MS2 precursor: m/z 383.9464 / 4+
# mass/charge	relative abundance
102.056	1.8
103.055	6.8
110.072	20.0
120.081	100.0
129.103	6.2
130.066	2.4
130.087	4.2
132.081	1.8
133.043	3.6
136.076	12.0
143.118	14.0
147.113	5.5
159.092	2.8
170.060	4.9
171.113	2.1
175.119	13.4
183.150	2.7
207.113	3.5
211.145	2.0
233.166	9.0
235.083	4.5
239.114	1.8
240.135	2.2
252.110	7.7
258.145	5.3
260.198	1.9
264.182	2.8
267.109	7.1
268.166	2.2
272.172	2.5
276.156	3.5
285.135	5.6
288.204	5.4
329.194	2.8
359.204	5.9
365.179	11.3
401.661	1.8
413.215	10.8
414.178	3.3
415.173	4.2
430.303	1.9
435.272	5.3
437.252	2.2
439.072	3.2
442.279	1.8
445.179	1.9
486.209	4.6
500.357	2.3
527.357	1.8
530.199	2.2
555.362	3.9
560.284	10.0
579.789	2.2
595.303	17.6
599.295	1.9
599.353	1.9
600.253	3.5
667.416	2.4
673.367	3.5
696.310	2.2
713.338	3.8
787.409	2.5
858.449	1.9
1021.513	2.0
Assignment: FINHYANLFHEK
Confidence: 99%
Precursor mass error: -0.5 ppm; Matched intensity: 60%; Protein: Cytoplasmic dynein 1 heavy chain 1 (DYNC1H1, Q14204); Stretches of unproven order: F1-N3
Matched peaks:
imm F	120.081
imm H	110.072
imm Y	136.076
y3	413.215
y4	560.284
a2	233.166
int(NH)	252.110
int(HE)	267.109
y1-H2O	129.103
int(FH)	285.135
y1	147.113
y2-H2O	258.145
int(NHYA)	486.209
int(NHY)	415.173
y1-NH3	130.087
y3++	207.113
y5	673.367
y2	276.156
int(FHE)	414.178
y6	787.409
y9++	579.789
y8	1021.513
y7	858.449
imm E	102.056
int(HE-CO)	239.114

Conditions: This sample is of Homo sapiens origin. MS2 fragmentation method: HCD.